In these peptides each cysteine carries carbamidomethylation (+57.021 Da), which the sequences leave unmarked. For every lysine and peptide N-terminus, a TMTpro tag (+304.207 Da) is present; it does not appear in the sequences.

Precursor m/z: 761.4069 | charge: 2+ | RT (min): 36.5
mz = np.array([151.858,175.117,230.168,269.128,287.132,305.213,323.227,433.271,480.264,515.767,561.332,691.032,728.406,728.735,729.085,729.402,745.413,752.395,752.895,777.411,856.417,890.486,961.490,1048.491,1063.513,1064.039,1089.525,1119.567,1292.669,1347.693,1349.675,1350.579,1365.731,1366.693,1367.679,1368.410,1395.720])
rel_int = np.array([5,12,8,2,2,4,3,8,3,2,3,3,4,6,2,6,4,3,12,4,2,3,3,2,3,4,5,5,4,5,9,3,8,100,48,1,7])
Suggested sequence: QQSEISAAVER
Probability: 50%
Competing matches: QQSELSAAVER - 50%
I/L variants: identical fragment masses.
Measured neutral mass: 1520.799 Da
Peak labels, assuming the first: 175.12 y_1, 287.13 y_2-NH3, 305.21 intact tag, 433.27 b_1, 561.33 b_2, 728.41 y_7-NH3, 745.41 y_7, 752.40 precursor-H2O(2+), 752.90 precursor-NH3(2+), 777.41 b_4, 890.49 b_5, 961.49 y_9, 1347.69 b_10

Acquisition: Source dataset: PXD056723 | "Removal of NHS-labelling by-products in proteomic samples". Species in the dataset: Homo sapiens and Bos taurus. The proteins had been digested by trypsin. Acquisition: HCD on Orbitrap Ascend.